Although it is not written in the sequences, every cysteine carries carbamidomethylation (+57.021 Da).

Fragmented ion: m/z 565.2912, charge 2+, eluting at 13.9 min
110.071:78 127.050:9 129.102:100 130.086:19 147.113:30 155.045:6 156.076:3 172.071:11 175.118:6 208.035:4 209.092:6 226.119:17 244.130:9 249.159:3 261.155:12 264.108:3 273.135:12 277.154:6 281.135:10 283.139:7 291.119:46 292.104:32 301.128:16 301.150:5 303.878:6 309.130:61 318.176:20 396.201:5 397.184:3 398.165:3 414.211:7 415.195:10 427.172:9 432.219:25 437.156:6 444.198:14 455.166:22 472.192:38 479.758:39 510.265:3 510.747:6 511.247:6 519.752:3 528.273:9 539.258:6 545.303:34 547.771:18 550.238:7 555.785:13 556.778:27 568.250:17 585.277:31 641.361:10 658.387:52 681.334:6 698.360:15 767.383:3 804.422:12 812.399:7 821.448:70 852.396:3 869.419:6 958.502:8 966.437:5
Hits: {"GNHYILNGNK": "99%"}
Modifications: none | Precursor mass error: +0.2 ppm | Share of listed intensity explained: 86% | Bond coverage: 8 of 9 | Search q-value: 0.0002 | From protein: Isovaleryl-CoA dehydrogenase, mitochondrial (IVD, P26440) | Location: 187-196 | Species: Homo sapiens | Order not fixed by the main ion series: G1-N2
Matched peaks: y1 at 147.113, y2 at 261.155, y3 at 318.176, y4 at 432.219, y5 at 545.303, y6 at 658.387, y7 at 821.448, y8 at 958.502, y8++ at 479.758, b2 at 172.071, b3 at 309.130, b4 at 472.192, b5 at 585.277, b6 at 698.360, b7 at 812.399, b8 at 869.419, y1-H2O at 129.102, y1-NH3 at 130.086, y2-NH3 at 244.130, y3-NH3 at 301.150, y4-H2O at 414.211, y4-NH3 at 415.195, y5-NH3 at 528.273, y6-NH3 at 641.361, y7-NH3 at 804.422, b2-NH3 at 155.045, b3-H2O at 291.119, b3-NH3 at 292.104, b4-NH3 at 455.166, b5-NH3 at 568.250, b6-NH3 at 681.334, b8-NH3 at 852.396, b9-NH3 at 966.437, a3 at 281.135, a4 at 444.198, parent-NH3++ at 556.778, internal YI-CO at 249.159, internal HY-CO at 273.135, internal YI at 277.154, internal HY at 301.128, imm(H) at 110.071

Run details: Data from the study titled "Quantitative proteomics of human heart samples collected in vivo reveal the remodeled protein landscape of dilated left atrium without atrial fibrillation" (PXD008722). Organism of origin: Homo sapiens. Sample details: material: right atrium biopsy; clinical group: mitral valve regurgitation; fraction: 9. Cleavage enzyme: trypsin. Fragmentation by HCD; spectra measured on Q Exactive.